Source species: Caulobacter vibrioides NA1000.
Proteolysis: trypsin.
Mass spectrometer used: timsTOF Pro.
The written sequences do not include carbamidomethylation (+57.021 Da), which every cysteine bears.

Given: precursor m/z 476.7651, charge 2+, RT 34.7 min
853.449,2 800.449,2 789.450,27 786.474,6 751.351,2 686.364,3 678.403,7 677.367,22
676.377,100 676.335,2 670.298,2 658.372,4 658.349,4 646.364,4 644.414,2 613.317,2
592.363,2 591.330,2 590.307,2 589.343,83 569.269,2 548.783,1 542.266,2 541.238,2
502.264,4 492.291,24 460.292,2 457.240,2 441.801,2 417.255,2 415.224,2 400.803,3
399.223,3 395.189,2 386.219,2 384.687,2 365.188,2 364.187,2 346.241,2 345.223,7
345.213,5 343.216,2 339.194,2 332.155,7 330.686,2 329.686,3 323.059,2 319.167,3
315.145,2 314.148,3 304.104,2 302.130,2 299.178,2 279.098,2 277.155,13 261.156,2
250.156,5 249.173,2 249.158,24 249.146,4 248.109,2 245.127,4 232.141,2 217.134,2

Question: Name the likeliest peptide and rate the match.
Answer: YISPFIGR (99%)

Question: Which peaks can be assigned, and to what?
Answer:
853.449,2 [?] 800.449,2 [?] 789.450,27 [y7] 786.474,6 [?] 751.351,2 [?] 686.364,3 [?] 678.403,7 [?] 677.367,22 [?]
676.377,100 [y6] 676.335,2 [?] 670.298,2 [?] 658.372,4 [y6-H2O] 658.349,4 [?] 646.364,4 [?] 644.414,2 [?] 613.317,2 [?]
592.363,2 [?] 591.330,2 [?] 590.307,2 [b5-H2O] 589.343,83 [y5] 569.269,2 [?] 548.783,1 [?] 542.266,2 [?] 541.238,2 [?]
502.264,4 [?] 492.291,24 [y4] 460.292,2 [?] 457.240,2 [?] 441.801,2 [?] 417.255,2 [?] 415.224,2 [?] 400.803,3 [?]
399.223,3 [?] 395.189,2 [?] 386.219,2 [?] 384.687,2 [?] 365.188,2 [?] 364.187,2 [b3] 346.241,2 [?] 345.223,7 [y3]
345.213,5 [?] 343.216,2 [?] 339.194,2 [?] 332.155,7 [?] 330.686,2 [?] 329.686,3 [y6-H2O 2+] 323.059,2 [?] 319.167,3 [?]
315.145,2 [?] 314.148,3 [?] 304.104,2 [?] 302.130,2 [?] 299.178,2 [?] 279.098,2 [?] 277.155,13 [b2] 261.156,2 [?]
250.156,5 [?] 249.173,2 [?] 249.158,24 [a2] 249.146,4 [?] 248.109,2 [?] 245.127,4 [internal PF] 232.141,2 [y2] 217.134,2 [internal PF-CO]

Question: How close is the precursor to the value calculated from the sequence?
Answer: m/z (calc) = 476.7662; error = -2.3 ppm.